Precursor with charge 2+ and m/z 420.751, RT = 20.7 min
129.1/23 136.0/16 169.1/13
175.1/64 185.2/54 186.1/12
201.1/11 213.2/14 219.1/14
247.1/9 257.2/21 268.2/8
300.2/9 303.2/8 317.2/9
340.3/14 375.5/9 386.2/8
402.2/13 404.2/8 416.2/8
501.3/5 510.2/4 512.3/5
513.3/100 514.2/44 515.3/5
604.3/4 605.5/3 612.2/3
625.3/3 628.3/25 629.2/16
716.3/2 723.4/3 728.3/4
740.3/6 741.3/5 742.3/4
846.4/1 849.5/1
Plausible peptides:
  VIDPVAAR - 0.99
Calculated monoisotopic mass: 839.4865 Da | Protein match: Bifunctional glutamate/proline--tRNA ligase (eprs1.L, A0A8J1KP01) | Position in protein: 546-553
Peak assignments: y1 +R (175.1) | y3 +AA (317.2) | y4 +V (416.2) | y5 +P (513.3) | y5²⁺ (257.2) | y6 +D (628.3) | b2 +VI (213.2) | y7-H2O (723.4) | a2 (185.2) | a3 or y3-NH3 (300.2) | y5 13C (514.2)

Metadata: Material from Xenopus laevis was analysed. Conditions of this sample: material: egg extract; extract: biotinylated H3.3 N-terminal tail peptide pull-down, streptavidin beads. Digestion protease: trypsin. MS2 spectra: HCD, acquired on Orbitrap Fusion. Fragments were measured at unit resolution, so match them within 0.5 m/z.